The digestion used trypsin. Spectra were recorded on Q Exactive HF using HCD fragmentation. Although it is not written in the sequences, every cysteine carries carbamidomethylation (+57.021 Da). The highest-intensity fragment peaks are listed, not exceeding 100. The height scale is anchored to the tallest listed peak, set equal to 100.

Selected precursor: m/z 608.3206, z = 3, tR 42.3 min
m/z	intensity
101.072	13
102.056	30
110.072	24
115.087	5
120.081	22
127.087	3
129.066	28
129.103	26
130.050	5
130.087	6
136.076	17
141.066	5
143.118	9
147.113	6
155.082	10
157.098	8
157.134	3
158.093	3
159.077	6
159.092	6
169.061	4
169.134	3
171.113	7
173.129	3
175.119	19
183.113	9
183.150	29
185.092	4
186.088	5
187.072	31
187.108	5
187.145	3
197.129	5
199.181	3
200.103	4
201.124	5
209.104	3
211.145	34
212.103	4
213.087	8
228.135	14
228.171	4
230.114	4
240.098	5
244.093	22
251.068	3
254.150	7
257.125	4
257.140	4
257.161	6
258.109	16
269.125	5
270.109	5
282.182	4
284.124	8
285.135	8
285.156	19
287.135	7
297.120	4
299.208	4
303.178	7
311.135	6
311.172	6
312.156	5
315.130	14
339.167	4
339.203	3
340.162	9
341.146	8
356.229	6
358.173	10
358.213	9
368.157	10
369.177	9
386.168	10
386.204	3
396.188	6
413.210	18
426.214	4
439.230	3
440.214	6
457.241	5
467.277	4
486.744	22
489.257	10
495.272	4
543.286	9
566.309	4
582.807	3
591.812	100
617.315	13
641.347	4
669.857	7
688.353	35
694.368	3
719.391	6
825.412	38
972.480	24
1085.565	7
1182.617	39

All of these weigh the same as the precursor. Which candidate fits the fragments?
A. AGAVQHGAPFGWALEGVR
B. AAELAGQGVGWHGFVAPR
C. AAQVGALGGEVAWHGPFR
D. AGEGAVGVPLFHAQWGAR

AGEGAVGVPLFHAQWGAR (D). Number of matched b and y ions: 4 for A, 3 for B, 1 for C and 20 for D.

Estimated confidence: 99%
Interpreted peaks:
101.072	a2
102.056	E immonium
110.072	H immonium
120.081	F immonium
129.066	b2
129.103	int. VG-CO
143.118	int. AV-CO
157.098	int. VG
158.093	y1-NH3
159.077	int. GE-CO
159.092	W immonium
169.061	int. GE-H2O
169.134	int. VP-CO
171.113	int. AV
175.119	y1
183.150	int. PL-CO
187.072	int. GE
197.129	int. VP
200.103	int. AQ
209.104	int. HA
211.145	int. PL
228.135	int. GAV
230.114	a3
240.098	b3-H2O
244.093	int. GEG
254.150	int. GVP
257.140	int. FH-CO
258.109	b3
285.135	int. FH
285.156	int. GAVG
287.135	a4
297.120	b4-H2O
303.178	y3
315.130	b4
358.173	a5
358.213	int. PLF
368.157	b5-H2O
386.168	b5
413.210	y7(2+)
486.744	y8(2+)
489.257	y4
495.272	int. PLFH
543.286	y9(2+)
566.309	int. PLFHA
591.812	y10(2+)
617.315	y5
641.347	y11(2+)
669.857	y12(2+)
688.353	y6
694.368	int. PLFHAQ
719.391	y13(2+)
825.412	y7
972.480	y8
1085.565	y9
1182.617	y10